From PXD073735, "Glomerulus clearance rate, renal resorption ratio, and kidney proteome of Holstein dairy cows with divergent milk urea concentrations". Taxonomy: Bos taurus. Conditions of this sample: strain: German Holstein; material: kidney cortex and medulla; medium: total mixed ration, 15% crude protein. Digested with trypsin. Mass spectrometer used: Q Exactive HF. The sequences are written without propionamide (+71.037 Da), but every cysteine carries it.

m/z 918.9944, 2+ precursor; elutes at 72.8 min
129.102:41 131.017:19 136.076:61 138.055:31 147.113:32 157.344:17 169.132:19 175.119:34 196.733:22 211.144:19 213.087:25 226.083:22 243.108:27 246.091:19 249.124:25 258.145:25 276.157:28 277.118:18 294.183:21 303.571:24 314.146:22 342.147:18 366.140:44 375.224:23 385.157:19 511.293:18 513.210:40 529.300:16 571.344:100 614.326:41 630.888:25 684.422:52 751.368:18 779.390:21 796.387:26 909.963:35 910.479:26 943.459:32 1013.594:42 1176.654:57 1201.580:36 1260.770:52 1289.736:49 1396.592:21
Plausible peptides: {"QNASFLYETVLPVVEK": "firm"}
Modifications: none | Chemical formula: C85H133N19O26 | Explained intensity: 46% | Backbone bonds with an ion: 10 of 15 | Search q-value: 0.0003 | Source protein: Exocyst complex component 8 (EXOC8, A4IF89) | Species: Bos taurus | Measured neutral mass: 1835.974 Da
Assigned peaks: 129.102 -> y(1)-18, 136.076 -> imm(Y), 147.113 -> y(1), 211.144 -> LP internal, 226.083 -> b(2)-17, 243.108 -> b(2), 258.145 -> y(2)-18, 276.157 -> y(2), 314.146 -> b(3), 375.224 -> y(3), 571.344 -> y(5), 684.422 -> y(6), 910.479 -> prec-17^2+, 1013.594 -> y(9), 1176.654 -> y(10), 1289.736 -> y(11)